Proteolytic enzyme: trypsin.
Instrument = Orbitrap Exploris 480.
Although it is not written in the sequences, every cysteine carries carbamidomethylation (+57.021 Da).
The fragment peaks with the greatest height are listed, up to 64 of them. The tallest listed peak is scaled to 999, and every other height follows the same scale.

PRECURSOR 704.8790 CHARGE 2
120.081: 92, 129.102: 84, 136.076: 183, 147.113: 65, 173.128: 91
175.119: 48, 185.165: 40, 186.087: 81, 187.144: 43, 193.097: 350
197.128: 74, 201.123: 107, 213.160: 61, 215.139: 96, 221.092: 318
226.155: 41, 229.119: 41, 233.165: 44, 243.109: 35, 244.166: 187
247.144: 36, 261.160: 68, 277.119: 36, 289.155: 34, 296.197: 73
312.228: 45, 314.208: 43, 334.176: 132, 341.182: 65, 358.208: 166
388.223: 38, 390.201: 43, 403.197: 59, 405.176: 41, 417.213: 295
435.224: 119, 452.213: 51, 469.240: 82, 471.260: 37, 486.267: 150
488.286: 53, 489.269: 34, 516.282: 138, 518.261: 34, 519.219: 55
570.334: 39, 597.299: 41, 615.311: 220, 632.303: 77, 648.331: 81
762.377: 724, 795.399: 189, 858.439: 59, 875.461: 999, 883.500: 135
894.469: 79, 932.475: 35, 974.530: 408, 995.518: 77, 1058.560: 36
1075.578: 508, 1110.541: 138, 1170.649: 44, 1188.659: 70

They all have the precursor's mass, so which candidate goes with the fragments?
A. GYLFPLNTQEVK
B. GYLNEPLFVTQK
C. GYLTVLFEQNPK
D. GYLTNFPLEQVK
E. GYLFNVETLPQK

The answer is GYLTVLFEQNPK, option C. Looking at matched b and y ions, we get 5 for A, 5 for B, 13 for C, 7 for D and 6 for E.

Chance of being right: 0.99
Identified fragments: F immonium (120.081) | y1-H2O (129.102) | Y immonium (136.076) | y1 (147.113) | internal TV-CO (173.128) | internal VL-CO (185.165) | internal LT-CO (187.144) | a2 (193.097) | internal LT-H2O (197.128) | internal TV (201.123) | internal VL (213.160) | internal LT (215.139) | b2 (221.092) | y2-H2O (226.155) | internal LF-CO (233.165) | internal QN (243.109) | y2 (244.166) | internal LF (261.160) | internal FE (277.119) | internal LTV-H2O (296.197) | internal LTV (314.208) | b3 (334.176) | y3-NH3 (341.182) | y3 (358.208) | internal LFE (390.201) | internal FEQ (405.176) | b4-H2O (417.213) | b4 (435.224) | y4-NH3 (469.240) | y4 (486.267) | internal VLFE (489.269) | b5-H2O (516.282) | internal LFEQ (518.261) | internal FEQN (519.219) | y5-H2O (597.299) | y5 (615.311) | y6 (762.377) | y7-NH3 (858.439) | y7 (875.461) | y8 (974.530) | y9-NH3 (1058.560) | y9 (1075.578) | y10-H2O (1170.649) | y10 (1188.659)